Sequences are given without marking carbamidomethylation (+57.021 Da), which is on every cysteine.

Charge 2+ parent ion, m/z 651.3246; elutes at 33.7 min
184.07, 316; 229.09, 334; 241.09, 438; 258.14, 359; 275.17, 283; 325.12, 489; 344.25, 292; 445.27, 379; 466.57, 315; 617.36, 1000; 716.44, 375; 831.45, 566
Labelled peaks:
275.17	y2
445.27	y4
617.36	y6
831.45	y8
229.09	b4
258.14	y2-NH3
325.12	b6-H2O
Potential peptides:
1. GGGGGGGADVTAAVQK (90%)
Formula: C52H88N18O21
Error: -1.9 ppm
Bonds covered: 5 of 15
Order taken from the database: G5-A8, D9-V10, T11-A12, A13-V14, Q15-K16

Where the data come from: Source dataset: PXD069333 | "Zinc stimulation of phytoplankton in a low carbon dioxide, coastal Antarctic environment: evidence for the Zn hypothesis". Shipboard incubation experiments with natural coastal Antarctic phytoplankton communities tested whether zinc, iron and vitamin B12 limit growth. Seawater was amended with iron, zinc, B12, combinations, or the iron chelator desferrioxamine B, and the biomass was analysed by metaproteomics to detect zinc and iron stress proteins. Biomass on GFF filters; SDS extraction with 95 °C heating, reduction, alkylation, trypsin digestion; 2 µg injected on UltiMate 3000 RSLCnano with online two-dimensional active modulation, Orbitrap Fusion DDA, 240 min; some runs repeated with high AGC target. Experimental condition: organism: marine phytoplankton community (marine metagenome); material: seawater particulate biomass on GFF filter; setting: coastal Antarctic surface ocean, shipboard incubation. Peptides were generated by digestion with trypsin. Spectrometer: Orbitrap Fusion.